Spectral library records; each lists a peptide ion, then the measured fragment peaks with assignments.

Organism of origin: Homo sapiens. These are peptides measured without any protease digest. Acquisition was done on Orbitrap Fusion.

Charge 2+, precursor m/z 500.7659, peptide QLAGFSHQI
1) [101.07,9]
2) [110.07,53] <imm(H)>
3) [120.08,29] <imm(F)>
4) [129.07,24] <int. AG>
5) [129.10,8]
6) [132.10,7] <y1>
7) [141.07,11]
8) [169.13,15]
9) [173.13,7]
10) [173.44,18]
11) [177.10,11]
12) [196.14,78]
13) [197.10,11] <int. SH-28>
14) [197.13,100]
15) [214.16,62] <a2>
16) [224.14,30] <b2-18>
17) [225.10,43] <int. SH>
18) [225.12,21] <b2-17>
19) [242.15,56] <b2>
20) [243.13,32] <y2-17>
21) [249.10,12]
22) [260.16,13] <y2>
23) [266.13,29] <int. HQ>
24) [268.17,10]
25) [296.16,28] <b3-17>
26) [316.16,9] <y5^2>
27) [348.18,18]
28) [352.20,13] <b4-18>
29) [353.16,27] <int. SHQ>
30) [353.18,13] <b4-17>
31) [362.18,35] <b7-18^2>
32) [368.17,8]
33) [370.70,18]
34) [397.22,39] <y3>
35) [401.19,18]
36) [426.21,16] <b8-18^2>
37) [429.19,28] <int. GFSH>
38) [446.22,15]
39) [454.22,13]
40) [467.23,14] <y4-17>
41) [471.27,16]
42) [472.23,33]
43) [482.22,14]
44) [484.25,41] <y4>
45) [517.25,22]
46) [557.25,36]
47) [568.29,29]
48) [575.26,7]
49) [586.30,45] <b6-18>
50) [600.29,8]
51) [614.29,7] <y5-17>
52) [616.34,17]
53) [628.28,46]
54) [631.32,19] <y5>
55) [646.30,13]
56) [671.31,21] <y6-17>
57) [688.34,60] <y6>
58) [695.36,23]
59) [705.34,7]
60) [723.36,12] <b7-18>
61) [741.37,14] <b7>
62) [742.36,27] <y7-17>
63) [759.38,59] <y7>
64) [881.81,8]
Confidence: 99%